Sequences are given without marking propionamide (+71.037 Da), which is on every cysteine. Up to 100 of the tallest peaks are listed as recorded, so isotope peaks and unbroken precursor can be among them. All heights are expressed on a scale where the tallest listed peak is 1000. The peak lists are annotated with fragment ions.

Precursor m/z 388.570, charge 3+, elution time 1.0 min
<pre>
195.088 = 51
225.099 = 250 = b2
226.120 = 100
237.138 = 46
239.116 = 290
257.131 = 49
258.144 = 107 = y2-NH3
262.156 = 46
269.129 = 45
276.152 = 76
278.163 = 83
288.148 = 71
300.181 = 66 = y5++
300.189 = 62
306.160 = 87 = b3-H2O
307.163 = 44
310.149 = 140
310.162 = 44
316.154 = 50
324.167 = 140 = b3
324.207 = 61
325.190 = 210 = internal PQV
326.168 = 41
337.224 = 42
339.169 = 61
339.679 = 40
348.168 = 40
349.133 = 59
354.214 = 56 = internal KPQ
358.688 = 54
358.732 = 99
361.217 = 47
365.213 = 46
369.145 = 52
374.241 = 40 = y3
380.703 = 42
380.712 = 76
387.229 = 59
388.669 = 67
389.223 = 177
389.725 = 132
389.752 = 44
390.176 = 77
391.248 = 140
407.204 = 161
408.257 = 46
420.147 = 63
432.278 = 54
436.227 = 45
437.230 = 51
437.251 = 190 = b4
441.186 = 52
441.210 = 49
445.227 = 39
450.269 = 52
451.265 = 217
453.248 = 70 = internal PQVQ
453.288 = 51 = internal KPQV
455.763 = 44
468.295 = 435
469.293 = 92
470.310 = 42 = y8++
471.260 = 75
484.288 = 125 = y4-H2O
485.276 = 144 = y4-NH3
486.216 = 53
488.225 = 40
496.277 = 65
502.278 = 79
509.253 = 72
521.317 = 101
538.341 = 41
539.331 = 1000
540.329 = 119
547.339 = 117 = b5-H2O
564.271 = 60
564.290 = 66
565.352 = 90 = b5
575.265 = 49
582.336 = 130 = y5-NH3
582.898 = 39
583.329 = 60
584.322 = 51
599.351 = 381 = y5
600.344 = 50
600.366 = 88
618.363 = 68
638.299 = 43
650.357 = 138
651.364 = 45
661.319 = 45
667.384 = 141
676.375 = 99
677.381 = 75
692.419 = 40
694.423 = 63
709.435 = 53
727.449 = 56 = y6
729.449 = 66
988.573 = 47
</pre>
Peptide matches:
- HSVLKPQVQK - 0.99
Modified residues: none
Share of listed intensity explained: 25%
Cleavages seen: 5 of 9
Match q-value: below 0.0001
From protein: Synaptojanin-1 (SYNJ1, O43426)
Location: 348-357
Organism: Homo sapiens
Precursor neutral mass: 1162.688 Da
Specificity: one end was not made by the enzyme
Order not shown by the fragments: H1-S2, P6-Q7, V8-K10

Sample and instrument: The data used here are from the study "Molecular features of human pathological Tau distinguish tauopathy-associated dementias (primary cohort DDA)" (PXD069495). Derived from Homo sapiens. Experimental condition: material: cerebral cortex; clinical group: chronic traumatic encephalopathy; extract: sarkosyl-insoluble fraction. Proteolysis was carried out with trypsin. Instrument: timsTOF Pro.